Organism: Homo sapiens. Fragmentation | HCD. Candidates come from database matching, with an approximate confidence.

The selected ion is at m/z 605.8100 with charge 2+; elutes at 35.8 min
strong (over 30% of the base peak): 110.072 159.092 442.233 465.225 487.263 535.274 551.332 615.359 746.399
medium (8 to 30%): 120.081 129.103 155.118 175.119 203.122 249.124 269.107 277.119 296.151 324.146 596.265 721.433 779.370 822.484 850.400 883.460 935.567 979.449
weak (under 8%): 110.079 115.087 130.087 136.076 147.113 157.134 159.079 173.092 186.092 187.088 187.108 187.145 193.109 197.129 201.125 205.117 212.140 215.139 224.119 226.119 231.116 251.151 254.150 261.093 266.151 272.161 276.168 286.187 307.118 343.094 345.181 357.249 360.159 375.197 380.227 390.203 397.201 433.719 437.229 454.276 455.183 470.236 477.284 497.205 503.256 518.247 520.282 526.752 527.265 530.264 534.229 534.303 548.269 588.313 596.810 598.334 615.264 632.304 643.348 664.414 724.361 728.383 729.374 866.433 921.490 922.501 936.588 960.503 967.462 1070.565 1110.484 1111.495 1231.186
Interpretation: (+42.01)-VWHMKPQSR, 90%
Modifications: acetylation on the N-terminus | Molecular formula: C54H83N17O13S | Calculated monoisotopic mass: 1209.6077 Da | Explained intensity: 51% | Organism: Homo sapiens | Measured neutral mass: 1209.605 Da | Stretches of unproven order: P6-S8
Fragment assignments:
m/z 110.07: imm. H
m/z 159.09: imm. W
m/z 175.12: y1
m/z 226.12: int. PQ
m/z 269.11: int. HM
m/z 296.15: int. WH-CO
m/z 324.15: int. WH
m/z 397.20: int. HMK
m/z 433.72: y7-NH3^2
m/z 437.23: a3
m/z 442.23: y7^2
m/z 465.23: b3
m/z 470.24: y4-NH3
m/z 487.26: y4
m/z 535.27: y8^2
m/z 596.27: b4
m/z 596.81: precursor-H2O^2
m/z 598.33: y5-NH3
m/z 615.36: y5
m/z 724.36: b5
m/z 728.38: y6-H2O
m/z 729.37: y6-NH3
m/z 746.40: y6
m/z 866.43: y7-NH3
m/z 883.46: y7